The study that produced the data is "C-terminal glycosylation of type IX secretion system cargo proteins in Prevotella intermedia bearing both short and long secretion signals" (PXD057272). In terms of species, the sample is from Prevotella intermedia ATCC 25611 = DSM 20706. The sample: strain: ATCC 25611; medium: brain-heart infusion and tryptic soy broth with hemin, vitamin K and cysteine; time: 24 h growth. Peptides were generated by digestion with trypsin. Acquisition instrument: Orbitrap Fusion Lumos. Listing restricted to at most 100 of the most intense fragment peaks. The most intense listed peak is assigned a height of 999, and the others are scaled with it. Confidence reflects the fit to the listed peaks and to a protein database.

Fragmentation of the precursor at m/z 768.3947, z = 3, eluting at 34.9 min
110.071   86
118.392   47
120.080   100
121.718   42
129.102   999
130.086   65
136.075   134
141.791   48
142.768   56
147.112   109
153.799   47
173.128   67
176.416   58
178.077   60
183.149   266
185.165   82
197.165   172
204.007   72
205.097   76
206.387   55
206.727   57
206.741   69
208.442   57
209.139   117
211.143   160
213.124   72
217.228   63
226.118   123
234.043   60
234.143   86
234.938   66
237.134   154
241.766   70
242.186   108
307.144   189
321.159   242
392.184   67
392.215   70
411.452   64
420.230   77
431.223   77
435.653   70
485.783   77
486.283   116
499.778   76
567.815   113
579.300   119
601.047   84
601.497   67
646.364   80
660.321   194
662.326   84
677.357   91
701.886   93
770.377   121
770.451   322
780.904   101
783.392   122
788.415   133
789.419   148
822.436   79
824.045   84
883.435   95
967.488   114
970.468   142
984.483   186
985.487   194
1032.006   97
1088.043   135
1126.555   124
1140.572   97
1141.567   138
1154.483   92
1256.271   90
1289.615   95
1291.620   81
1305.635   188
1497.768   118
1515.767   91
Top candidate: KIESSDKP[Oxidation]IYGVTTGFGSLC[Carbamidomethyl]K (speculative)
Peaks accounted for:
120.080 → imm(F)
129.102 → y1-H2O
130.086 → y1-NH3
136.075 → imm(Y)
147.112 → y1
242.186 → b2
307.144 → y2
420.230 → y3
660.321 → b6
788.415 → b7
822.436 → y15++
970.468 → y9
1088.043 → y20++
1126.555 → y11
1289.615 → y12
1497.768 → y14-H2O
1515.767 → y14